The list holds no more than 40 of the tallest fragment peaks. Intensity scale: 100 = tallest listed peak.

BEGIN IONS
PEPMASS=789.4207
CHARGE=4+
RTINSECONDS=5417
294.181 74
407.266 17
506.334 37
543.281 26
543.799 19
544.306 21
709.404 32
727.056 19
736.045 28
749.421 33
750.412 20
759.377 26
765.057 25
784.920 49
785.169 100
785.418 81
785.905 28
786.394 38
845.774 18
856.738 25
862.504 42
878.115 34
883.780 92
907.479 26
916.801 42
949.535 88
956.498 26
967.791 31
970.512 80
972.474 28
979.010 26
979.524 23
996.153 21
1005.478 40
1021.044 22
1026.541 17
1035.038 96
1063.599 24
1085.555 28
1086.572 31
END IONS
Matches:
1. EWQRMLQLIQSRLQEEHSLQDVIFK - 0.99
Modifications: none | Molecular formula: C140H224N40O41S | Theoretical neutral mass: 3153.6393 Da | Error: +4.5 ppm | Share of listed intensity explained: 68% | Bond coverage: 12 of 24 | Taxon: Homo sapiens | Neutral mass: 3153.654 Da | Order not fixed by the main ion series: E1-Q7, Q10-R12, L13-E15, Q20-D21, F24-K25
Assigned peaks: 785.169 p-H2O^4+i, 1035.038 b(16)^2, 883.780 b(21)^3, 949.535 y(8), 785.418 b(12)^2, 970.512 b(15)^2, 294.181 y(2), 784.920 p-H2O^4, 916.801 b(22)^3, 862.504 y(7), 506.334 y(4), 749.421 y(6), 736.045 b(17)^3, 1085.555 b(8), 972.474 b(7), 979.010 y(16)^2, 543.281 b(8)^2, 765.057 b(18)^3, 544.306 y(9)^2+i, 543.799 y(9)^2, 407.266 y(3), 1026.541 y(17)-H2O^2

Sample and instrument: Biological source: Homo sapiens. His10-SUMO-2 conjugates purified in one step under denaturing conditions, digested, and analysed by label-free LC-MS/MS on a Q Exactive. Experimental condition: strain: U2OS; treatment: hydroxyurea; time: 24 h; extract: His10-SUMO-2 conjugate purification (denaturing). The peptides result from digestion with trypsin. Acquired with HCD fragmentation.